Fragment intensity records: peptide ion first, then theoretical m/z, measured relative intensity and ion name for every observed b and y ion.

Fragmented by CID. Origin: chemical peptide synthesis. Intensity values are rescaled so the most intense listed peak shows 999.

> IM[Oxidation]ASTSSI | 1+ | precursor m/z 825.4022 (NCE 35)
261.127 ... 119 = b(2); 306.166 ... 89 = y(3); 332.164 ... 462 = b(3);
407.214 ... 75 = y(4); 419.196 ... 447 = b(4); 494.246 ... 149 = y(5);
520.244 ... 373 = b(5); 565.283 ... 999 = y(6); 607.276 ... 581 = b(6);
694.308 ... 552 = b(7); 712.318 ... 194 = y(7)

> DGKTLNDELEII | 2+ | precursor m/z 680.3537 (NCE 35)
245.186 ... 90 = y(2); 301.151 ... 50 = b(3); 374.229 ... 30 = y(3);
487.313 ... 40 = y(4); 493.743 ... 20 = b(9)^2; 515.282 ... 70 = b(5);
558.264 ... 519 = b(10)^2; 614.806 ... 999 = b(11)^2; 616.355 ... 40 = y(5);
629.325 ... 60 = b(6); 731.382 ... 20 = y(6); 744.352 ... 40 = b(7);
845.425 ... 30 = y(7); 873.395 ... 50 = b(8); 986.479 ... 100 = b(9);
1059.557 ... 30 = y(9); 1115.521 ... 589 = b(10); 1228.606 ... 80 = b(11)

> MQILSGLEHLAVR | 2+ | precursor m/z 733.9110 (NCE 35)
260.106 ... 260 = b(2); 274.187 ... 30 = y(2); 345.224 ... 120 = y(3);
373.190 ... 290 = b(3); 419.251 ... 20 = y(7)^2; 447.761 ... 50 = y(8)^2;
458.309 ... 140 = y(4); 486.274 ... 60 = b(4); 491.277 ... 60 = y(9)^2;
547.819 ... 100 = y(10)^2; 573.307 ... 50 = b(5); 595.367 ... 340 = y(5);
597.321 ... 20 = b(11)^2; 604.362 ... 270 = y(11)^2; 630.328 ... 60 = b(6);
646.855 ... 10 = b(12)^2; 668.391 ... 70 = y(12)^2; 724.410 ... 460 = y(6);
743.412 ... 70 = b(7); 837.494 ... 150 = y(7); 872.455 ... 50 = b(8);
894.516 ... 629 = y(8); 981.548 ... 999 = y(9); 1009.514 ... 90 = b(9);
1094.632 ... 549 = y(10); 1122.598 ... 120 = b(10); 1193.635 ... 60 = b(11);
1207.716 ... 340 = y(11); 1292.703 ... 120 = b(12)

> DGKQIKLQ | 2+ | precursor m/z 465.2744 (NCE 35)
147.076 ... 110 = y(1); 260.160 ... 110 = y(2); 301.151 ... 50 = b(3);
335.698 ... 20 = b(6)^2; 379.250 ... 160 = y(6)^2; 388.255 ... 170 = y(3);
392.240 ... 40 = b(7)^2; 407.761 ... 999 = y(7)^2; 429.209 ... 110 = b(4);
501.340 ... 260 = y(4); 542.293 ... 90 = b(5); 629.398 ... 340 = y(5);
670.388 ... 70 = b(6); 783.472 ... 170 = b(7)

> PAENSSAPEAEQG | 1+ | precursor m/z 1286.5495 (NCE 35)
412.183 ... 50 = b(4); 499.215 ... 60 = b(5); 533.220 ... 10 = y(5);
586.247 ... 10 = b(6); 630.273 ... 999 = y(6); 657.284 ... 130 = b(7);
701.310 ... 210 = y(7); 788.342 ... 40 = y(8); 875.374 ... 50 = y(9);
883.379 ... 130 = b(9); 954.416 ... 190 = b(10); 989.417 ... 60 = y(10);
1083.459 ... 340 = b(11); 1118.460 ... 60 = y(11); 1211.517 ... 370 = b(12)

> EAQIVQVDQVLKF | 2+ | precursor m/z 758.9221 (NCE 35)
294.181 ... 240 = y(2); 329.146 ... 60 = b(3); 407.265 ... 100 = y(3);
424.747 ... 100 = y(7)^2; 442.230 ... 80 = b(4); 506.334 ... 70 = y(4);
541.298 ... 210 = b(5); 594.853 ... 20 = y(10)^2; 634.392 ... 70 = y(5);
658.882 ... 90 = y(11)^2; 669.357 ... 100 = b(6); 676.383 ... 280 = b(12)^2;
694.401 ... 30 = y(12)^2; 749.419 ... 120 = y(6); 768.425 ... 160 = b(7);
848.488 ... 130 = y(7); 883.452 ... 70 = b(8); 976.546 ... 370 = y(8);
1011.511 ... 80 = b(9); 1075.615 ... 250 = y(9); 1110.579 ... 250 = b(10);
1188.699 ... 70 = y(10); 1223.663 ... 999 = b(11)

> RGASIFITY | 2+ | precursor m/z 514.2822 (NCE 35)
182.081 ... 260 = y(1); 283.129 ... 739 = y(2); 373.221 ... 100 = b(7)^2;
396.213 ... 70 = y(3); 423.745 ... 919 = b(8)^2; 485.283 ... 110 = b(5);
543.281 ... 70 = y(4); 632.352 ... 140 = b(6); 743.397 ... 10 = y(6);
745.436 ... 999 = b(7); 846.483 ... 539 = b(8)

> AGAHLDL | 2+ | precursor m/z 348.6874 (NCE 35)
129.066 ... 60 = b(2); 132.102 ... 350 = y(1); 247.129 ... 150 = y(2);
283.140 ... 260 = b(6)^2; 313.169 ... 20 = y(6)^2; 337.162 ... 90 = b(4);
360.213 ... 30 = y(3); 450.246 ... 160 = b(5); 497.272 ... 20 = y(4);
565.273 ... 999 = b(6); 568.309 ... 200 = y(5); 625.330 ... 250 = y(6)

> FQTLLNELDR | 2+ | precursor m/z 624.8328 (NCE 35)
276.134 ... 350 = b(2); 290.146 ... 53 = y(2); 377.182 ... 105 = b(3);
403.230 ... 88 = y(3); 490.266 ... 70 = b(4); 532.273 ... 105 = y(4);
551.299 ... 18 = y(9)^2; 603.350 ... 123 = b(5); 646.315 ... 403 = y(5);
717.393 ... 18 = b(6); 759.400 ... 386 = y(6); 846.436 ... 35 = b(7);
872.484 ... 280 = y(7); 959.520 ... 35 = b(8); 973.531 ... 999 = y(8);
1074.547 ... 18 = b(9)

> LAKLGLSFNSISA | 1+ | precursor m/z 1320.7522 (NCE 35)
426.307 ... 20 = b(4); 483.329 ... 20 = b(5); 596.413 ... 140 = b(6);
683.445 ... 100 = b(7); 725.346 ... 20 = y(7); 830.513 ... 150 = b(8);
838.430 ... 10 = y(8); 895.452 ... 40 = y(9); 944.556 ... 210 = b(9);
1008.536 ... 80 = y(10); 1031.588 ... 220 = b(10); 1136.631 ... 280 = y(11);
1144.672 ... 999 = b(11); 1207.668 ... 30 = y(12); 1231.704 ... 480 = b(12)

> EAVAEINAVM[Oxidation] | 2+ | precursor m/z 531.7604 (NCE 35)
166.053 ... 454 = y(1); 201.087 ... 45 = b(2); 265.122 ... 159 = y(2);
300.155 ... 68 = b(3); 336.159 ... 114 = y(3); 371.193 ... 45 = b(4);
450.202 ... 999 = y(4); 500.235 ... 590 = b(5); 563.286 ... 454 = y(5);
613.319 ... 772 = b(6); 692.328 ... 136 = y(6); 727.362 ... 114 = b(7);
763.365 ... 136 = y(7); 798.399 ... 136 = b(8); 862.434 ... 23 = y(8);
897.468 ... 999 = b(9)

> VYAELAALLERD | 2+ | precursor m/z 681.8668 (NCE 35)
263.139 ... 30 = b(2); 290.146 ... 60 = y(2); 334.176 ... 20 = b(3);
419.188 ... 210 = y(3); 463.219 ... 30 = b(4); 515.282 ... 20 = y(9)^2;
532.273 ... 220 = y(4); 550.801 ... 60 = y(10)^2; 576.303 ... 110 = b(5);
615.348 ... 999 = b(11)^2; 632.333 ... 60 = y(11)^2; 645.357 ... 220 = y(5);
647.340 ... 140 = b(6); 716.394 ... 140 = y(6); 718.377 ... 120 = b(7);
787.431 ... 150 = y(7); 831.461 ... 240 = b(8); 900.515 ... 60 = y(8);
944.545 ... 200 = b(9); 1029.557 ... 40 = y(9); 1073.588 ... 100 = b(10);
1100.595 ... 100 = y(10)